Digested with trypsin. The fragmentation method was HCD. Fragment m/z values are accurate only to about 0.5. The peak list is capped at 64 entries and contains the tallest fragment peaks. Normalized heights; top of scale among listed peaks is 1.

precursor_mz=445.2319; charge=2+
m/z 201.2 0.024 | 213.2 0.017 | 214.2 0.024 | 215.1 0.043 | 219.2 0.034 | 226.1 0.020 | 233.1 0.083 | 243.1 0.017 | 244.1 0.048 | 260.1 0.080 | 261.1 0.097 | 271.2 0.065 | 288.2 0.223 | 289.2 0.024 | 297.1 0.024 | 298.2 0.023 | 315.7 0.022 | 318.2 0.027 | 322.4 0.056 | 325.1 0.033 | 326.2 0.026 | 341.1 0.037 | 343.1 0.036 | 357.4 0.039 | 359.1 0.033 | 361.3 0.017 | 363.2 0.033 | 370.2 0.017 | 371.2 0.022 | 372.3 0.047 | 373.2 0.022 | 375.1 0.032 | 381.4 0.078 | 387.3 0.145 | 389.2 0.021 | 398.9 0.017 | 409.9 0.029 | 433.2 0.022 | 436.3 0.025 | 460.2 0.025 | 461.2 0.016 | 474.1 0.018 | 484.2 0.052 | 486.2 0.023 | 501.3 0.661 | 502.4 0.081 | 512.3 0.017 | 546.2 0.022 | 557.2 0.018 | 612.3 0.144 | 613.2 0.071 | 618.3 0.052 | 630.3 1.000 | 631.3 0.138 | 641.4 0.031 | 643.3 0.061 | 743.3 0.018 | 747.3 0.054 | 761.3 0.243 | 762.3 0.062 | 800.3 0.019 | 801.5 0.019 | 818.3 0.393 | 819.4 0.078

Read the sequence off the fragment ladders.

Converting the precursor at m/z 445.2319 (2+) to neutral mass gives 888.449 Da.

Start at 19.018 (water plus a proton) and follow the y series from the C-terminus:
y2 288.2: +269.2 = a gap that could be L/I + R
y3 387.3: +99.1 = V
y4 501.3: +114.0 = N
y5 630.3: +129.0 = E
y6 761.3: +131.0 = M
y7 818.3: +57.0 = G
Step from the last y ion to MH+: 71.2 = A

The b-ion series, read from the N-terminus, with a start of 1.007 (one proton):
b(n) 260.1: +259.1 = a gap that could be C(+57.02) + V, or K/Q + M
b(n) 389.2: +129.1 = E

What the steps support is AGMENV[269.2 Da]; they leave the rest open.

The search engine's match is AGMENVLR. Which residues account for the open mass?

- LR: calculated 269.185, observed 269.2
Whole peptide: calculated 888.449 Da, measured 888.449.

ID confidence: high, 99%
Peak annotations:
630.3 y5
501.3 y4
818.3 y7
761.3 y6
288.2 y2
387.3 y3
612.3 y5-H2O
631.3 y5 13C
502.4 y4 13C
260.1 b3
819.4 y7 13C
271.2 y2-NH3
762.3 y6 13C
484.2 y4-NH3
486.2 b5-NH3
315.7 y5²⁺
371.2 b4-H2O
389.2 b4